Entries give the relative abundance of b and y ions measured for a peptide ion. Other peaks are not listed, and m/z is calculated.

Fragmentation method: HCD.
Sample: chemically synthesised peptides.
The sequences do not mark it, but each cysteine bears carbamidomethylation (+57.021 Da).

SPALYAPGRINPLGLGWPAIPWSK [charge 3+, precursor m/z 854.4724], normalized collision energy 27
147.113[2] = y1; 185.092[15] = b2; 234.145[8] = y2; 256.129[64] = b3; 351.203[5] = y6^2+;
369.213[39] = b4; 399.729[9] = y7^2+; 420.224[3] = y3; 492.769[3] = y8^2+; 517.277[100] = y4;
532.277[19] = b5; 570.812[8] = b11^2+; 603.314[21] = b6; 619.338[5] = b12^2+; 630.361[5] = y5;
675.880[5] = b13^2+; 701.398[4] = y6; 704.391[10] = b14^2+; 711.401[4] = y13^2+; 760.933[5] = b15^2+;
789.444[12] = b16^2+; 798.451[56] = y7; 882.483[6] = b17^2+; 931.010[2] = b18^2+; 931.525[3] = y17^2+;
966.528[2] = b19^2+; 980.052[54] = y18^2+; 984.530[8] = y8; 1015.570[39] = y19^2+; 1023.070[4] = b20^2+;
1026.573[3] = b10; 1041.552[17] = y9; 1097.102[54] = y20^2+; 1140.616[8] = b11; 1153.644[14] = y21^2+;
1154.636[15] = y10; 1189.163[9] = y22^2+; 1211.657[13] = y11; 1324.741[1] = y12; 1350.753[1] = b13;
1407.774[3] = b14; 1421.794[3] = y13; 1520.858[2] = b15; 1577.880[4] = b16; 1648.921[2] = y15;
1763.959[2] = b17; 1862.044[1] = y17

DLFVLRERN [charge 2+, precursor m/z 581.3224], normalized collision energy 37
133.061[17] = y1; 229.118[42] = b2; 287.656[1] = y4^2+; 289.162[15] = y2; 344.198[3] = y5^2+;
376.187[26] = b3; 393.733[5] = y6^2+; 418.204[11] = y3; 467.267[13] = y7^2+; 475.255[4] = b4;
515.296[21] = b8^2+; 523.809[100] = y8^2+; 574.306[2] = y4; 687.390[4] = y5; 744.440[7] = b6;
786.458[3] = y6; 873.483[5] = b7; 933.526[3] = y7

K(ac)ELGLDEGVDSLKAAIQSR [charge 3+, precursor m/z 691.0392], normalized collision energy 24
300.155[35] = b2; 387.235[1] = y7^2+; 390.210[1] = y3; 413.239[16] = b3; 470.261[3] = b4;
487.293[3] = y9^2+; 503.294[1] = y4; 544.807[1] = y10^2+; 574.331[3] = y5; 583.345[3] = b5;
622.852[5] = y12^2+; 645.368[6] = y6; 687.373[12] = y13^2+; 698.372[2] = b6; 744.886[22] = y14^2+;
773.463[3] = y7; 801.428[12] = y15^2+; 829.939[65] = y16^2+; 886.481[100] = y17^2+; 951.002[11] = y18^2+;
973.579[1] = y9; 1088.606[1] = y10

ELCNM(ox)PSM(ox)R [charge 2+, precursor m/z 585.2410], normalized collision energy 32
175.119[7] = y1; 243.134[6] = b2; 322.154[4] = y2; 327.141[2] = y5^2+; 384.162[1] = y6^2+;
403.165[4] = b3; 409.186[7] = y3; 464.178[20] = y7^2+; 506.239[100] = y4; 517.208[1] = b4;
653.275[17] = y5; 664.243[2] = b5; 767.317[24] = y6; 927.348[21] = y7